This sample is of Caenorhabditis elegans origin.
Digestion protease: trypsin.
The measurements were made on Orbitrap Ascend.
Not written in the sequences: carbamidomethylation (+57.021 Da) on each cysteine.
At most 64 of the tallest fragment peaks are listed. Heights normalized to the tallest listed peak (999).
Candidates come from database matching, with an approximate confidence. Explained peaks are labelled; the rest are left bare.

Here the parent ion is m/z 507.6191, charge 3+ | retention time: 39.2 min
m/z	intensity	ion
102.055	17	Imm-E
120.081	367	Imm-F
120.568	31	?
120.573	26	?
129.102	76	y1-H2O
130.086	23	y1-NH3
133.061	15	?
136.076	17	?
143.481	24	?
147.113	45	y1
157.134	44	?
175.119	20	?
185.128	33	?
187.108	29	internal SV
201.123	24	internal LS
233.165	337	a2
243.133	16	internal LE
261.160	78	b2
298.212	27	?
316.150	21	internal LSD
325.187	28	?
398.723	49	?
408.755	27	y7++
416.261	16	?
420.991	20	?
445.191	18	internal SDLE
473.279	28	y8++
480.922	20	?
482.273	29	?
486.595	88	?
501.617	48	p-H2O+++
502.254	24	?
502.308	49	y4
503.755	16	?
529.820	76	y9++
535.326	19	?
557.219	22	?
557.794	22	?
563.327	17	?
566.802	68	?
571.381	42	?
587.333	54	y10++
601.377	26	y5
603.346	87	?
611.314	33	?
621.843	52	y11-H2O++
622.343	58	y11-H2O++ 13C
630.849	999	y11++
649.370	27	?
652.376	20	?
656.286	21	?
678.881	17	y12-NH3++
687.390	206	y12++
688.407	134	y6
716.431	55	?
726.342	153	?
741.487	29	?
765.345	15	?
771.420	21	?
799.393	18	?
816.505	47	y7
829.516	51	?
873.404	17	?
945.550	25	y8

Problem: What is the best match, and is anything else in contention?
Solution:
1) FLSDLEKSVAQRK (confidence 99%)

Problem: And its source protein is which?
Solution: Condensin complex subunit 1 (dpy-28, Q9U2M1), residues 1072 to 1084.

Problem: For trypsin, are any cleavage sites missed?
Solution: The enzyme failed to cut after K7 and R12, giving a count of 2.

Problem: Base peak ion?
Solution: m/z: 630.849 | Ion: y11++ | Description: the last 11 residues (SDLEKSVAQRK), charge 2+